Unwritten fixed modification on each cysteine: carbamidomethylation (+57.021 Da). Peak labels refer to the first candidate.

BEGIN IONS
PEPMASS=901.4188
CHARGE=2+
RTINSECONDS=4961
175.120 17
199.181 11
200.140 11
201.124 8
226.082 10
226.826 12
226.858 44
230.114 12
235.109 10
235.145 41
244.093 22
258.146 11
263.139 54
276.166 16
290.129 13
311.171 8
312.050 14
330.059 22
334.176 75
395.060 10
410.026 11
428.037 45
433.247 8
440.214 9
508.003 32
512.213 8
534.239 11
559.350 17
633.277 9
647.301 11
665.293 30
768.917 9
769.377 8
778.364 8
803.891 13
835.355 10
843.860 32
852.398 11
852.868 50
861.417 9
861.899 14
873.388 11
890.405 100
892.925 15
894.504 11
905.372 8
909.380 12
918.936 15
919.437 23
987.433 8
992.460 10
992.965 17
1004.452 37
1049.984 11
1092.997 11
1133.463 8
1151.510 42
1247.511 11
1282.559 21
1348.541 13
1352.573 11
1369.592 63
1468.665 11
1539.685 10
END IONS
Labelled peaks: 890.41 = y8; 334.18 = b3; 1369.59 = y12; 263.14 = b2; 1151.51 = y10; 235.15 = a2; 1004.45 = y9; 665.29 = y6; 1282.56 = y11; 258.15 = int(AVS); 1352.57 = y12-NH3; 1468.67 = y13; 873.39 = y8-NH3; 1539.69 = y14; 992.46 = b9-NH3; 235.11 = int(YA); 633.28 = y11-NH3++; 433.25 = b4; 512.21 = int(PQGND); 987.43 = y9-NH3
Putative IDs:
- VYAVSMFNPQGNDMTK (very high)
Molecular formula: C78H120N20O25S2; Calculated monoisotopic mass: 1800.8175 Da; Precursor mass error: +3.1 ppm; Intensity explained: 45%; Backbone bonds with an ion: 8 of 15; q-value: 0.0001; Observed mass: 1800.823 Da

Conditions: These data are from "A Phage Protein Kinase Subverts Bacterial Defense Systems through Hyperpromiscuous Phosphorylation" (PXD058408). The sample was sourced from Escherichia coli. The sample: material: cells. The enzyme used for digestion was trypsin. Peptides were fragmented with HCD.